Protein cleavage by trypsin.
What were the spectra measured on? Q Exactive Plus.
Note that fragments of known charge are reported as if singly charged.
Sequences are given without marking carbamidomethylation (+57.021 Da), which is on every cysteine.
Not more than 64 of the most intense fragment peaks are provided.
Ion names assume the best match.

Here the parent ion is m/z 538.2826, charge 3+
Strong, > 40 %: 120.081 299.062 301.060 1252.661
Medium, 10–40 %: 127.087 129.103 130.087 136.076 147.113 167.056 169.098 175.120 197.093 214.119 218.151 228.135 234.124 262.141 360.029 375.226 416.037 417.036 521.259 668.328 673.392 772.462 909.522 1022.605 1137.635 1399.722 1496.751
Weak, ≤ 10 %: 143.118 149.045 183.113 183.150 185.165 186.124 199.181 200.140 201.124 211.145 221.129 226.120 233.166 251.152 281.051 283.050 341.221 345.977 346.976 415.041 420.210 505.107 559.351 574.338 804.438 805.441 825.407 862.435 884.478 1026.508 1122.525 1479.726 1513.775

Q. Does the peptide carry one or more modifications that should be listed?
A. Reportable modification: yes; deamidation on N4.

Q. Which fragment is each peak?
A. y1 = 147.113 | y2 = 262.141 | y3 = 375.226 | y5 = 559.351 | y6 = 673.392 | y7 = 772.462 | y8 = 909.522 | y9 = 1022.605 | y10 = 1137.635 | y11 = 1252.661 | y12 = 1399.722 | y13 = 1513.775 | b2 = 214.119 | y1-H2O = 129.103 | y1-NH3 = 130.087 | y13-NH3 = 1496.751 | b2-NH3 = 197.093 | a2 = 186.124 | int. LH = 251.152 | Imm-F = 120.081

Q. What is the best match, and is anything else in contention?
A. VNFN(deam)DLHVNALIDK (prob. 0.98)

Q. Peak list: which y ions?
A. y1, y2, y3, y5, y6, y7, y8, y9, y10, y11, y12 and y13.

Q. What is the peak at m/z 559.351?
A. m/z 559.351 is due to y5, that is, the last 5 residues (ALIDK), charge 1+.

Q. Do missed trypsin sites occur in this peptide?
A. It has none.